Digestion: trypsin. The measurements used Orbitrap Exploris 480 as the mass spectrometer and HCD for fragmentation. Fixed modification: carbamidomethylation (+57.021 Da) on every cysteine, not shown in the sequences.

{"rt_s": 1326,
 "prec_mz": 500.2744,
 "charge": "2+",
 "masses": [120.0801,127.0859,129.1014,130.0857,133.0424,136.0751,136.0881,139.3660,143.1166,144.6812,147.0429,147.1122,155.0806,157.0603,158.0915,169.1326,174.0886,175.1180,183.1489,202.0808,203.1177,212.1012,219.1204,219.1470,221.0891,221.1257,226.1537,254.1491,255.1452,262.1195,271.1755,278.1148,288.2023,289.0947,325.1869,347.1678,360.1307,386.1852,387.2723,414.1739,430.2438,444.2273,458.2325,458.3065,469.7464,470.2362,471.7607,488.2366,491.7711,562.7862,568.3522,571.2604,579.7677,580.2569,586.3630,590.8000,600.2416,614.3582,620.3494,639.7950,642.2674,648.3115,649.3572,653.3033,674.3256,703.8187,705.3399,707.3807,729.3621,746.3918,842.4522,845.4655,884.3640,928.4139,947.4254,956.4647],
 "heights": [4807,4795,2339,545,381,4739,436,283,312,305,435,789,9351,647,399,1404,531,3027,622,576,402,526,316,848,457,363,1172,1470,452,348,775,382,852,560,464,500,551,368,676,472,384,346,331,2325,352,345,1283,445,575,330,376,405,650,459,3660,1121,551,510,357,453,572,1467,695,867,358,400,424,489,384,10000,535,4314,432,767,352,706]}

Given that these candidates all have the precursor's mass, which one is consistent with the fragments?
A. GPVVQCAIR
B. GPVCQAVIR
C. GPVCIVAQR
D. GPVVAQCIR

Candidate B. Matched ions (b and y): 7 for A, 11 for B, 8 for C and 7 for D.

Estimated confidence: 0.99
Annotated peaks:
746.3918: y6
155.0806: b2
127.0859: a2
845.4655: y7
586.3630: y5
175.1180: y1
458.3065: y4
254.1491: b3
471.7607: y8++
226.1537: a3
288.2023: y2
271.1755: y2-NH3
387.2723: y3
289.0947: int. CQ
360.1307: int. CQA
414.1739: b4
158.0915: y1-NH3
729.3621: y6-NH3
133.0424: C(cam) immonium
386.1852: a4